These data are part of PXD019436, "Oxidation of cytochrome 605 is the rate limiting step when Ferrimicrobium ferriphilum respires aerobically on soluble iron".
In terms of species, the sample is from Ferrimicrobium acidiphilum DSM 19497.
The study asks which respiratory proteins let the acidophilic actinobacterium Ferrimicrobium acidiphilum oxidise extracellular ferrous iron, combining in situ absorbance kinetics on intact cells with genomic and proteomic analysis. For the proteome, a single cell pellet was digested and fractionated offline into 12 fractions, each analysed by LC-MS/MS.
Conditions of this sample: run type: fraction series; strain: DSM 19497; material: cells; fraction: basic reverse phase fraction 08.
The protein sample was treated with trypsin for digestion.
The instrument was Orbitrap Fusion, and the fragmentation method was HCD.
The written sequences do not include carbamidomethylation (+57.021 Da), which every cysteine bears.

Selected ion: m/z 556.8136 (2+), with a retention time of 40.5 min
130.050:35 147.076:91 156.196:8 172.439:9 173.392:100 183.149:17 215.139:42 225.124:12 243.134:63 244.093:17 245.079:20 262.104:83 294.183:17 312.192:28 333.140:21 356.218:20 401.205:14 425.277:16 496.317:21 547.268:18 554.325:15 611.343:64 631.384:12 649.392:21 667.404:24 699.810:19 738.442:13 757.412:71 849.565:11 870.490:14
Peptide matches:
#1 EILPITLADQ, very strong, 99%
Modifications: none | Precursor error: +0.1 ppm | Share of listed intensity explained: 76% | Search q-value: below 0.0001 | From protein: Beta-ketoadipyl-CoA thiolase (pcaF2, A0A0D8FSY7) | Observed mass: 1111.613 Da | Termini: one end was not made by the enzyme | Residues the ladder does not order: E1-I2, P4-I5
Fragment ions:
mz,ion
147.076,y1
262.104,y2
757.412,y7
611.343,internal-PITLAD
243.134,b2
215.139,a2
130.050,y1-NH3
312.192,internal-PIT
667.404,b6
649.392,b6-H2O
333.140,y3
356.218,b3
245.079,y2-NH3
547.268,y5
244.093,y2-H2O
294.183,internal-PIT-H2O
425.277,internal-LPIT
870.490,y8
401.205,internal-TLAD
225.124,b2-H2O